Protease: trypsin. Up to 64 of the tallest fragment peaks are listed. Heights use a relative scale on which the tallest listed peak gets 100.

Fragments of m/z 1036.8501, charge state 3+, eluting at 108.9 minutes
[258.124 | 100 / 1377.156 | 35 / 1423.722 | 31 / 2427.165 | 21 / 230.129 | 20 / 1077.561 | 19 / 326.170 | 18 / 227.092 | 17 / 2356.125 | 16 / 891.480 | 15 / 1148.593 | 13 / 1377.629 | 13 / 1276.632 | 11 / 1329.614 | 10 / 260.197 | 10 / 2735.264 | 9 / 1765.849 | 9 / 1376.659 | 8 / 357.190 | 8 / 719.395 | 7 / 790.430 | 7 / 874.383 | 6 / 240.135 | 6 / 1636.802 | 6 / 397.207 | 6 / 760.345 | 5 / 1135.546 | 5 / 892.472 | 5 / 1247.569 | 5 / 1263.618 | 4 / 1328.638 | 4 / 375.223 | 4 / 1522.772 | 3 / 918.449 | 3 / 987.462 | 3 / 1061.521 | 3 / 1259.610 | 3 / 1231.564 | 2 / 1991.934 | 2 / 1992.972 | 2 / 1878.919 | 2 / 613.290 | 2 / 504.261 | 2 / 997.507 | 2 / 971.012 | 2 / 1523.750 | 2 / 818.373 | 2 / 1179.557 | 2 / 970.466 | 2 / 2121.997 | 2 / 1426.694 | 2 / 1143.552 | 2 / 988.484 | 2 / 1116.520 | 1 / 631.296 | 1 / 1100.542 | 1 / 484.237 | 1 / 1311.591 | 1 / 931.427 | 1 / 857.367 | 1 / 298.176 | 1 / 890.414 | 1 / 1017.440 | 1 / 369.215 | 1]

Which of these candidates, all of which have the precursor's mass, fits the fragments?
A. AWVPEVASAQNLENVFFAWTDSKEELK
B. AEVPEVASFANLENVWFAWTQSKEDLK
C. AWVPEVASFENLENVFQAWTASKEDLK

Answer: C

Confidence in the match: very high
What each peak is:
230.129  a(2)
258.124  b(2)
260.197  y(2)
326.170  int(VPE)
357.190  b(3)
375.223  y(3)
397.207  int(PEVA)
484.237  int(PEVAS)
504.261  y(4)
719.395  y(6)
790.430  y(7)
891.480  y(8)
988.484  y(17)-NH3^2
1061.521  y(18)^2
1077.561  y(9)
1116.520  b(10)
1148.593  y(10)
1259.610  y(11)-NH3
1263.618  y(22)^2
1276.632  y(11)
1376.659  y(24)^2
1423.722  y(12)
1522.772  y(13)
1636.802  y(14)
1765.849  y(15)
1878.919  y(16)
1992.972  y(17)
2121.997  y(18)
2356.125  y(20)
2427.165  y(21)
2735.264  y(24)-NH3